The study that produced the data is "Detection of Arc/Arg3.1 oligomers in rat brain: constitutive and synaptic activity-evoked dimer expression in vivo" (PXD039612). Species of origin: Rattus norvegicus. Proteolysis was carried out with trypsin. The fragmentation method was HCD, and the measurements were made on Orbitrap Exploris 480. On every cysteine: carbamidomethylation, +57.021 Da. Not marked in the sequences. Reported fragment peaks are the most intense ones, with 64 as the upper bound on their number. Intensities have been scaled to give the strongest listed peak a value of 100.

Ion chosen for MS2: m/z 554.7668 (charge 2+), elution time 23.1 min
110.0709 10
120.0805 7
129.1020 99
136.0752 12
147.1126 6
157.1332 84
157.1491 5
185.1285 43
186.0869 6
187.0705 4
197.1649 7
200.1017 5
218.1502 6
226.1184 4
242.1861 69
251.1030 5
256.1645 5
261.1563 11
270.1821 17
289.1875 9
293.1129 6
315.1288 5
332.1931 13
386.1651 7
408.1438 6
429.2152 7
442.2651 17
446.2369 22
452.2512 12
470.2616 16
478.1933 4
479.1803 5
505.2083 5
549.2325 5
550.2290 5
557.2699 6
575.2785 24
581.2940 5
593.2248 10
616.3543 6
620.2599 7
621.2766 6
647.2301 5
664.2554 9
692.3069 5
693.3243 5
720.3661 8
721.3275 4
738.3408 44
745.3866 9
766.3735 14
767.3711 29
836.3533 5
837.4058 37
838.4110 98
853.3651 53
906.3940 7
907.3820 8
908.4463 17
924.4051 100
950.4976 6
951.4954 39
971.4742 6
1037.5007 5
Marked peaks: {"y1-18": 129.10, "imm(Y)": 136.08, "y1": 147.11, "a2": 157.13, "b2": 185.13, "NA internal": 186.09, "AD internal": 187.07, "b3": 256.16, "y2": 261.16, "YE internal": 293.11, "ENA internal": 315.13, "y3": 332.19, "y4": 446.24, "YENA internal": 478.19, "ADYE internal": 479.18, "y5-18": 557.27, "y5": 575.28, "y6": 738.34, "y7": 853.37, "y8-18": 906.39, "y8-17": 907.38, "y8": 924.41, "y9": 1037.50}
Interpretation: ALADYENANK
Confidence: near certain, 99%
Modified residues: none; Molecular formula: C47H73N13O18; Precursor mass error: -0.5 ppm; Bonds covered: 9 of 9; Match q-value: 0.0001; Neutral mass: 1107.519 Da; Residues whose order the peaks leave open: none